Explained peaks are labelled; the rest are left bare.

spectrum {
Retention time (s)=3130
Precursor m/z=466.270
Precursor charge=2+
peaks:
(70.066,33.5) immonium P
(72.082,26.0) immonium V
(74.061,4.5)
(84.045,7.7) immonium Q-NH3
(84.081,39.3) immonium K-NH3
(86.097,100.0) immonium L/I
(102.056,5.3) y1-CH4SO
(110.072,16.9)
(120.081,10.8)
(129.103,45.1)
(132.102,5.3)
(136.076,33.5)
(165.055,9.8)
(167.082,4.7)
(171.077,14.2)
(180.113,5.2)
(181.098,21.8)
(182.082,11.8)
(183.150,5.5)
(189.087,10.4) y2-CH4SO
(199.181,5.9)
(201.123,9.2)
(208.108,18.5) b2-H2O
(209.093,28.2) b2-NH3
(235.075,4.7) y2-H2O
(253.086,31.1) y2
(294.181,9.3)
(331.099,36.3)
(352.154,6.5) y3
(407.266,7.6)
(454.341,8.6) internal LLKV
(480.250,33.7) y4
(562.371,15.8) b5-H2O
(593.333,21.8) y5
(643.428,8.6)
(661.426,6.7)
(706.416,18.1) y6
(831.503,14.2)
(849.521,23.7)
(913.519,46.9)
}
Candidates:
1. QPLLKVSM[Oxidation] | 99%
Molecular formula: C41H74N10O12S
Calculated mass: 930.5208 Da
Explained intensity: 53%
Bonds covered: 5 of 7
Organism: Homo sapiens
Order not shown by the fragments: Q1-P2, S7-M8

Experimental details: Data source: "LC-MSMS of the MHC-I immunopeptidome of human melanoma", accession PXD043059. Sample organism: Homo sapiens. Sample details: extract: MHC class I immunoprecipitated peptides. Undigested sample; no protease applied. These spectra were measured on orbitrap.